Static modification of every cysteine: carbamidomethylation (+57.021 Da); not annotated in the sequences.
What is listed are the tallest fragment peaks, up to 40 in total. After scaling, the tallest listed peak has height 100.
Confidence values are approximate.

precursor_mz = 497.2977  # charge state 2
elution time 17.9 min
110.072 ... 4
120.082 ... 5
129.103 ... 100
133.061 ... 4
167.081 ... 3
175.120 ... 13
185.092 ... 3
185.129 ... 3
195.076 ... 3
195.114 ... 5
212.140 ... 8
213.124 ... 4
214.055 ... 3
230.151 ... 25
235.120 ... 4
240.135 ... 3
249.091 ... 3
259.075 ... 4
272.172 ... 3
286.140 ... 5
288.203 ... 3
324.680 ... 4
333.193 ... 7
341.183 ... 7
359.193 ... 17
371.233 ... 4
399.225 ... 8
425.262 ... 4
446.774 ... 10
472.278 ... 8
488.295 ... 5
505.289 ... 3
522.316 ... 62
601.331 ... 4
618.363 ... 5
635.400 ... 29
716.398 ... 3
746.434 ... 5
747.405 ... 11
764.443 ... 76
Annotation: 175.120 is y1 +R, 288.203 is y2 +L, 425.262 is y3 +H, 522.316 is y4 +P, 635.400 is y5 +L, 764.443 is y6 +E, 446.774 is y7^2 +K, 230.151 is b2 +TK, 359.193 is b3 +E, 472.278 is b4 +L, 505.289 is y4-NH3, 746.434 is y6-H2O, 212.140 is b2-H2O, 213.124 is b2-NH3, 341.183 is b3-H2O, 488.295 is precursor-H2O^2, 235.120 is int(PH), 371.233 is int(KEL), 110.072 is immonium H
Top hit: TKELPHLR
Estimated probability: 99%
Molecular formula: C44H76N14O12 | Calculated mass: 992.5767 Da | Error: +4.2 ppm | Matched intensity: 61% | Bonds covered: 7 of 7 | Observed mass: 992.581 Da | Residues whose order the peaks leave open: none

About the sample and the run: The sample derives from Homo sapiens. Sample conditions: strain: HUVEC; material: endothelial cell lysate immunoprecipitate; treatment: untreated; time: 0 min; extract: control IP (mouse IgG); method: nanoLC-MS/MS Q Exactive, label-free DDA. The enzyme used for digestion was trypsin. The experiment used HCD for fragmentation.